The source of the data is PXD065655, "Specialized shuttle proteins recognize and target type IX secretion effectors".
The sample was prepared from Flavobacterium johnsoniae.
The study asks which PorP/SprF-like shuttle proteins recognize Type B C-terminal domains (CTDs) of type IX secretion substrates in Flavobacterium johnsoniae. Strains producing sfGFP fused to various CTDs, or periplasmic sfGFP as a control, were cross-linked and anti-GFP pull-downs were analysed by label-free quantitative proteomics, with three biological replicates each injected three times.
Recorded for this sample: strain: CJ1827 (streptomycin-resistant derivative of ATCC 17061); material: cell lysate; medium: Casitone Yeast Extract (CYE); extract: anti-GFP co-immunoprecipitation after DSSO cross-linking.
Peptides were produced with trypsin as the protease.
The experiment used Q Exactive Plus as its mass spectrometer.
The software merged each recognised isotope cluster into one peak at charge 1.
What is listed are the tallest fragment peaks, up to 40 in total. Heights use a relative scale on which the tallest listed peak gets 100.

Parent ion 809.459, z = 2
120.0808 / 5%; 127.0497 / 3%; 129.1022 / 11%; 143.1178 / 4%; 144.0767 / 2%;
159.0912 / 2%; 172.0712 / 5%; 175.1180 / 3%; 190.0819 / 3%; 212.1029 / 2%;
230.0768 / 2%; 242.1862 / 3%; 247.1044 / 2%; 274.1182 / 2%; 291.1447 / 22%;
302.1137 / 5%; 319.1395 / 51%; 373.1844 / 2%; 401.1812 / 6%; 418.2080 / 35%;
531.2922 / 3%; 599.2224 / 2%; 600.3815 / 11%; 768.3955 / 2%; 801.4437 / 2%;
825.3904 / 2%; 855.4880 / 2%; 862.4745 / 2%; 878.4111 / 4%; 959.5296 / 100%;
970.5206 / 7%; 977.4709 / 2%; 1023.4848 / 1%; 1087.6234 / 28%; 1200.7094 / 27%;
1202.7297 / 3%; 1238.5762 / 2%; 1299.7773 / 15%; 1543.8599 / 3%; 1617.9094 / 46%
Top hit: [Carbamidomethyl]-NFVLKPFDVINVR [moderate, 80%]
Precursor neutral mass: 1616.903 Da
Marked peaks: 120.0808 -> F immonium, 144.0767 -> a1, 172.0712 -> b1, 175.1180 -> y1, 242.1862 -> internal-LK, 291.1447 -> a2, 302.1137 -> b2-17, 319.1395 -> b2, 401.1812 -> b3-17, 418.2080 -> b3, 531.2922 -> b4, 600.3815 -> y5, 862.4745 -> y7, 959.5296 -> y8, 1087.6234 -> y9, 1200.7094 -> y10, 1299.7773 -> y11, 1617.9094 -> p